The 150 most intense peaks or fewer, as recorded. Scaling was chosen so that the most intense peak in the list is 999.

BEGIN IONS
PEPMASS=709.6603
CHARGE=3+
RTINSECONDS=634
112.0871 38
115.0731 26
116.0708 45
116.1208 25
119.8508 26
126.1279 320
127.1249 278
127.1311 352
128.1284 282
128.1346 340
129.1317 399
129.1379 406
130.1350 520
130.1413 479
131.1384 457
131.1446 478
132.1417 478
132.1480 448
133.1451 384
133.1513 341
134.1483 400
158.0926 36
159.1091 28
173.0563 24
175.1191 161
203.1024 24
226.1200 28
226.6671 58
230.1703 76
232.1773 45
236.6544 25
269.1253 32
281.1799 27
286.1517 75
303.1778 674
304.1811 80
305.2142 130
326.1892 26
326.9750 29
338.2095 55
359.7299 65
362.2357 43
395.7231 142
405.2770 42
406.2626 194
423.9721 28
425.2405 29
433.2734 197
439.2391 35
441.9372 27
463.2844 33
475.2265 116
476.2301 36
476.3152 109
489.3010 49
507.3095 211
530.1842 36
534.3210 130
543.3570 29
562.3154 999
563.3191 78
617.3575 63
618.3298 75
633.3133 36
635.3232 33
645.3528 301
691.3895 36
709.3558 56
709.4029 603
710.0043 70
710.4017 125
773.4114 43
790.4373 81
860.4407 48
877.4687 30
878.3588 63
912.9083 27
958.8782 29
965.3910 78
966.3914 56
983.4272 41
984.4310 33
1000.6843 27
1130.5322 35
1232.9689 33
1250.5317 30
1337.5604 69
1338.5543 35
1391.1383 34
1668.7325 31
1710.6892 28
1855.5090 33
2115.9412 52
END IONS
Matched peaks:
175.1191,y1
303.1778,y2
475.2265,y4
878.3588,y9
965.3910,y10
1250.5317,y13
1337.5604,y14
338.2095,b3++
790.4373,b4
395.7231,b4++
877.4687,b5
439.2391,b5++
912.9083,b16++
158.0926,y1-NH3
286.1517,y2-NH3
543.3570,b2-NH3
773.4114,b4-NH3
860.4407,b5-NH3
112.0871,immonium R-NH3
305.2142,intact tag
126.1279,reporter ion
127.1249,reporter ion
127.1311,reporter ion
128.1284,reporter ion
128.1346,reporter ion
129.1317,reporter ion
129.1379,reporter ion
130.1350,reporter ion
130.1413,reporter ion
131.1384,reporter ion
131.1446,reporter ion
132.1417,reporter ion
132.1480,reporter ion
133.1451,reporter ion
133.1513,reporter ion
134.1483,reporter ion
304.1811,y2 isotope
476.2301,y4 isotope
966.3914,y10 isotope
1338.5543,y14 isotope
Proposed peptide: [TMTpro]-RVDDSPSTSGGSSDGDQR
Posterior probability: 90%
Also possible: -
Elemental formula: C76[13C]7H136N26[15N]2O37 | Precursor error: -9.7 ppm | Bonds covered: 8 of 17 | Protein match: Ubiquitin-conjugating enzyme E2 E2 (UBE2E2, Q96LR5) | Organism: Homo sapiens | Peptide ends: one end was not made by the enzyme | Stretches of unproven order: R1-D3, P6-T8, G10-D14, G15-D16

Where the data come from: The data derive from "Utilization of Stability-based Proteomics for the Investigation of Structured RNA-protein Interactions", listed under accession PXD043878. The sample material stems from Homo sapiens. Experimental condition: strain: LNCaP; material: nuclear lysate. Digestion enzyme: trypsin. How were the spectra acquired? On Orbitrap Exploris 480, using HCD.